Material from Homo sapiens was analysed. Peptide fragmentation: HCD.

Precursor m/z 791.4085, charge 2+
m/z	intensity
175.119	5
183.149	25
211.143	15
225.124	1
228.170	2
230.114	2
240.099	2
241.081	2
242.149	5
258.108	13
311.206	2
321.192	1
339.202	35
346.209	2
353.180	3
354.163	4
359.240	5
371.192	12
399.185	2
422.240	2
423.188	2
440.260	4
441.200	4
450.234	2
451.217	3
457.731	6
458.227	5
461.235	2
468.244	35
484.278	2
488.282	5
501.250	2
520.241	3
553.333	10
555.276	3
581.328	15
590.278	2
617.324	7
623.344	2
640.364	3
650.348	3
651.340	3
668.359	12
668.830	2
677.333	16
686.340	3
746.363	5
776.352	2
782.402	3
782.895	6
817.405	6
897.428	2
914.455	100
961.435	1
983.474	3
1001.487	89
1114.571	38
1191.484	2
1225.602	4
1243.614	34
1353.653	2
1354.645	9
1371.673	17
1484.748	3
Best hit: PLQELSPAEEEALR (very high)
Chemical formula: C68H112N18O25 | Share of listed intensity explained: 92% | From protein: 4-hydroxy-2-oxoglutarate aldolase, mitochondrial (HOGA1, Q86XE5) | Location: 305-318 | Protein's organism: Homo sapiens | Observed mass: 1580.802 Da | Order not fixed by the main ion series: A12-L13
Peak assignments: y1 (175.119); a2 (183.149); b2 (211.143); internal-QE-CO (230.114); internal-QE-H2O (240.099); internal-LQ (242.149); internal-QE (258.108); a3 (311.206); b3-H2O (321.192); b3 (339.202); internal-LQE-H2O (353.180); y3 (359.240); internal-LQE (371.192); b4-H2O (450.234); b4-NH3 (451.217); y8^2 (457.731); internal-QELS (458.227); b4 (468.244); internal-LQEL (484.278); y4 (488.282); y9^2 (501.250); a5 (553.333); b5 (581.328); y5 (617.324); a6 (640.364); b6-H2O (650.348); b6 (668.359); y12-H2O^2 (677.333); y12^2 (686.340); y6 (746.363); p-H2O^2 (782.402); p-NH3^2 (782.895); y7 (817.405); y8-NH3 (897.428); y8 (914.455); y9-H2O (983.474); y9 (1001.487); y10 (1114.571); y11-H2O (1225.602); y11 (1243.614); y12-H2O (1353.653); y12-NH3 (1354.645); y12 (1371.673); y13 (1484.748)